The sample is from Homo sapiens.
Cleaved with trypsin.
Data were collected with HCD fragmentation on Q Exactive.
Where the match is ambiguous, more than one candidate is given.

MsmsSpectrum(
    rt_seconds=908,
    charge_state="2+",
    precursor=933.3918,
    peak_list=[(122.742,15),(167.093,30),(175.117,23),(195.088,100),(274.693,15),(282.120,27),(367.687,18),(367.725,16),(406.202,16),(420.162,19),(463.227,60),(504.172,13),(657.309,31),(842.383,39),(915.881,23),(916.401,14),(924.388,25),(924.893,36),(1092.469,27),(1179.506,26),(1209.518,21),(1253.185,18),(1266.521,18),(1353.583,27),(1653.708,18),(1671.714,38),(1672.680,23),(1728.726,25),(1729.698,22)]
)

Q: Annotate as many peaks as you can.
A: y(1) at 175.12 | y(4) at 406.20 | y(5) at 463.23 | y(6) at 657.31 | y(8) at 842.38 | y(10) at 1092.47 | y(11) at 1179.51 | y(12) at 1266.52 | y(13) at 1353.58 | y(17) at 1671.71 | y(18) at 1728.73 | b(2) at 195.09 | b(3) at 282.12 | y(17)-H2O at 1653.71 | a(2) at 167.09 | parent-H2O 2+ at 924.39 | parent-NH3 2+ at 924.89

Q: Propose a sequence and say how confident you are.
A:
1) HGSSSGSSSSYGQH(cam)GSGSR, probability 0.90

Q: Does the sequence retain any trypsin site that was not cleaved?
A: Zero.

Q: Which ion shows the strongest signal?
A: The peak at m/z 195.088 belongs to b(2), i.e. the first 2 residues (HG), charge 1+.

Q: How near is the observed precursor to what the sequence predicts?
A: Calculation gives m/z 933.3915, hence an error of +0.3 ppm.